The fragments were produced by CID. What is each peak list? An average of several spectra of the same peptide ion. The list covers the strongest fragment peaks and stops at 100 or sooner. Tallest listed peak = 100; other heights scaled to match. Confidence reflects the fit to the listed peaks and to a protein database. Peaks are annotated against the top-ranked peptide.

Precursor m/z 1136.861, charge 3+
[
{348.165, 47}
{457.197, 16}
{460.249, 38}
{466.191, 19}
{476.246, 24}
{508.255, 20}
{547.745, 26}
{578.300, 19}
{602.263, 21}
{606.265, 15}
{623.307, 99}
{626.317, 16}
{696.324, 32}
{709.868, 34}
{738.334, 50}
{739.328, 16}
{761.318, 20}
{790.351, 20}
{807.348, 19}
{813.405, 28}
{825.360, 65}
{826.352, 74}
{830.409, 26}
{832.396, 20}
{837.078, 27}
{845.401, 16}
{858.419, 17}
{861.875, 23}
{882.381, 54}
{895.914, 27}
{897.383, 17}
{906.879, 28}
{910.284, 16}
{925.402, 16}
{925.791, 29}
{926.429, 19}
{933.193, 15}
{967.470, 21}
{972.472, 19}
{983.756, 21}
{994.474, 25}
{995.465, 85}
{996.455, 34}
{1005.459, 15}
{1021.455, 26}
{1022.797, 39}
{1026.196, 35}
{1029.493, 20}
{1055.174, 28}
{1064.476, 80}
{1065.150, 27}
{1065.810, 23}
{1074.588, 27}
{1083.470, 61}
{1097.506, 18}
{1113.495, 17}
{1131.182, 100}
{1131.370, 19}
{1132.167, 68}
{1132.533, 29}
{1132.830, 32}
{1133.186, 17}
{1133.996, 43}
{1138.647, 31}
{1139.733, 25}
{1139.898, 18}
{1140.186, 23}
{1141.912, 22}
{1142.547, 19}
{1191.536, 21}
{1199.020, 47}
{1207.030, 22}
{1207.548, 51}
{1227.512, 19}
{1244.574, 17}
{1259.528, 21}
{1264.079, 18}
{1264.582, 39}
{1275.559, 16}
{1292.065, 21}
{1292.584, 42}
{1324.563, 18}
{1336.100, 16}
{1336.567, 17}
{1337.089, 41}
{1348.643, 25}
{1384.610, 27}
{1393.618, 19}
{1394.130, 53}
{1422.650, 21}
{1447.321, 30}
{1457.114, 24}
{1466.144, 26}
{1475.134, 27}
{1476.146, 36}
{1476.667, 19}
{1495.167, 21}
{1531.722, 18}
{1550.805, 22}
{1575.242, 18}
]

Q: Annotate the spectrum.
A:
606.265	y6
826.352	y8
925.402	y9
996.455	y10
1097.506	y11
845.401	y17^2+
895.914	y18^2+
1083.470	y22^2+
1133.996	y23^2+
1207.548	y24^2+
1264.079	y25^2+
1292.584	y26^2+
1336.100	y27^2+
1393.618	y28^2+
1475.134	y29^2+
1531.722	y30^2+
1021.455	y30^3+
460.249	b4
623.307	b5
738.334	b6
825.360	b7
882.381	b8
995.465	b9
1142.547	b10
1207.030	b23^2+
1292.065	b25^2+
1199.020	y24-NH3^2+
1466.144	y29-H2O^2+
807.348	b7-H2O
1384.610	b13-NH3
967.470	a9
1131.182	precursor-NH3^3+
739.328	b6 isotope
1264.582	y25^2+ isotope
1394.130	y28^2+ isotope

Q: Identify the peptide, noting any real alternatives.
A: AFQLYN[+0.9840]SGIFTGTC[+57.0215]GTALDHGVTAVGYGTEN[+0.9840]GK (99%)